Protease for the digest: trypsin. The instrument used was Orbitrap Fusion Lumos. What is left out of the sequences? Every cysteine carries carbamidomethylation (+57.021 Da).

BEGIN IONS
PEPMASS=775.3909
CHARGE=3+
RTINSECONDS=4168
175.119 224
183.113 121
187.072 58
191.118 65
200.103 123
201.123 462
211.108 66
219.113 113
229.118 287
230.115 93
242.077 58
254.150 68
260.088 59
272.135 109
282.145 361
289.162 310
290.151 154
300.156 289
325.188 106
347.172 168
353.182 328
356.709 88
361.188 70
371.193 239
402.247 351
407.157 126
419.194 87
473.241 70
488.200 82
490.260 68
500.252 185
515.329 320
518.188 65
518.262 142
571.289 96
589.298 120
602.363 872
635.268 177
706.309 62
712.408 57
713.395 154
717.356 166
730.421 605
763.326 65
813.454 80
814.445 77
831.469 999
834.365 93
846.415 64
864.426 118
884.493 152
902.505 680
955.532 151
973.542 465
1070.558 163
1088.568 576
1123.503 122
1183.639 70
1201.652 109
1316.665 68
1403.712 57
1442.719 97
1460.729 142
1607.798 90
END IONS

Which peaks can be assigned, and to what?
175.12,y1
289.16,y2
402.25,y3
515.33,y4
602.36,y5
730.42,y6
831.47,y7
902.51,y8
973.54,y9
1088.57,y10
1201.65,y11
1403.71,y13
1460.73,y14
1607.80,y15
229.12,b2
300.16,b3
371.19,b4
518.26,b5
589.30,b6
717.36,b7
864.43,b8
1123.50,b11
272.14,y2-NH3
712.41,y6-H2O
713.40,y6-NH3
356.71,y6-H2O^2+
813.45,y7-H2O
814.45,y7-NH3
884.49,y8-H2O
955.53,y9-H2O
1070.56,y10-H2O
1183.64,y11-H2O
1442.72,y14-H2O
211.11,b2-H2O
282.15,b3-H2O
353.18,b4-H2O
500.25,b5-H2O
571.29,b6-H2O
846.42,b8-H2O
201.12,a2
187.07,internal DA
191.12,internal AF-CO
200.10,internal AQ
219.11,internal AF
230.12,internal TQ
242.08,internal GSD-H2O
260.09,internal GSD
290.15,internal AAF
347.17,internal FAQ
361.19,internal AAFA
407.16,internal FGSD

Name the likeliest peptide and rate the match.
#1 EVAAFAQFGSDLDAATQSLLNR	0.99

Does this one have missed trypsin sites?
Zero.

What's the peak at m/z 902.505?
Peak m/z 902.505 -> y8: the last 8 residues (ATQSLLNR), charge 1+.